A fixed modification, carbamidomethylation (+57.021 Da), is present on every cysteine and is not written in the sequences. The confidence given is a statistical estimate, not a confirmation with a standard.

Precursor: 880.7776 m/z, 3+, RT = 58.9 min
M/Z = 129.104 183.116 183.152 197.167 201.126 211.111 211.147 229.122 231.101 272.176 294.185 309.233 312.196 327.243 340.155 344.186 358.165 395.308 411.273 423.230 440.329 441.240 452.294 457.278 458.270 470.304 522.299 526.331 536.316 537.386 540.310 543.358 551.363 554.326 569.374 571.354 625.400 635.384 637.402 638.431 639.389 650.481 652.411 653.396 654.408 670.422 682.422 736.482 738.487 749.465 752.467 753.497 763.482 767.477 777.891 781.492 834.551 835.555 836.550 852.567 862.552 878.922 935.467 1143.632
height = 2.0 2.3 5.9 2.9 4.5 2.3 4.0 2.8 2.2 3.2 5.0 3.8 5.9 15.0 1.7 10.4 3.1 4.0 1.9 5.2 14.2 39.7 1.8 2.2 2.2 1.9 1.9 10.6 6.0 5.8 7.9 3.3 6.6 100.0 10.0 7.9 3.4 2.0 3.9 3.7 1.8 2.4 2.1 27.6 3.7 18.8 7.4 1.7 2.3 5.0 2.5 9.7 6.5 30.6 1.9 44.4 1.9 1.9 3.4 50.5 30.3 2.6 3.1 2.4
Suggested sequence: EVEVNTVLSN[+0.9840]SFGFGGHNACLIFK, likely / EVEVNTVLSNSFGFGGHN[+0.9840]ACLIFK, unlikely
Same sequence; the site is what is uncertain.
Identified fragments for the first candidate:
y1-H2O: 129.104
a2: 201.126
b2-H2O: 211.111
b2: 229.122
y2: 294.185
b3-H2O: 340.155
b3: 358.165
y14²⁺: 777.891
y16²⁺: 878.922
y17²⁺: 935.467

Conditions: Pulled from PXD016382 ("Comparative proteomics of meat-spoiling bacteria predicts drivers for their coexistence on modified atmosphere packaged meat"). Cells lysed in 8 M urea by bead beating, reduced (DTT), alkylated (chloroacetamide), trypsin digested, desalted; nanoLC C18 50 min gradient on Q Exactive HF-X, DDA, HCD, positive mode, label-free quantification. The sample: material: bacterial cells; medium: meat simulation medium; time: exponential growth phase. The protease here was trypsin. Instrument: Q Exactive HF-X; fragmentation: HCD.